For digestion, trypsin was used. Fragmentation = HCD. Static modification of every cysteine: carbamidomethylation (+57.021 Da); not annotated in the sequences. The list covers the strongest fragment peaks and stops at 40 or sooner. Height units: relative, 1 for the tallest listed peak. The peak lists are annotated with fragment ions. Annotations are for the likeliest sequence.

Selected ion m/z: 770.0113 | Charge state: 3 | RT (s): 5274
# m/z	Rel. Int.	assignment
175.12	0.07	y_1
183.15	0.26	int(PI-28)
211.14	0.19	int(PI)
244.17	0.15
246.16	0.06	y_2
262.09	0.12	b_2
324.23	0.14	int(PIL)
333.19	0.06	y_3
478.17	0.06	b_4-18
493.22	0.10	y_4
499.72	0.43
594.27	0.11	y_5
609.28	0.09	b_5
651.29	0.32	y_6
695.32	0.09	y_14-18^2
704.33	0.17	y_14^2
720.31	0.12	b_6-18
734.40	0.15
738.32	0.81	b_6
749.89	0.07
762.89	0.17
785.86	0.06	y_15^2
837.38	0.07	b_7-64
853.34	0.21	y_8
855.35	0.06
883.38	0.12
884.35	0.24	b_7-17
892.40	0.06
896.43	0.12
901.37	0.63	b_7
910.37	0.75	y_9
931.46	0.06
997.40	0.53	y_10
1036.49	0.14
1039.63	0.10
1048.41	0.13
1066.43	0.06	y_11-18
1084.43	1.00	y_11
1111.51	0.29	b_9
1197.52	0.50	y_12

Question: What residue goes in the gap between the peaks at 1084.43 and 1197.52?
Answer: Delta = 113.09; match: leucine or isoleucine (L/I) (residue mass 113.08).

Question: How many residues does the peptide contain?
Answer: Its length is 21 residues.

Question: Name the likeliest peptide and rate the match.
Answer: {"M[Oxidation]NSFLEYPILSSGDSGTCSAR": "near certain, 99%"}

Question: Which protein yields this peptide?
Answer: Homeobox protein Hox-A1 (HOXA1, P49639), residues 6 to 26.

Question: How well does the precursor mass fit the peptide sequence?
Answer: Computed m/z 770.0122, giving -1.2 ppm error.

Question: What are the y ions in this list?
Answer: y1, y2, y3, y4, y5, y6, y8, y9, y10, y11, y12, y14 and y15.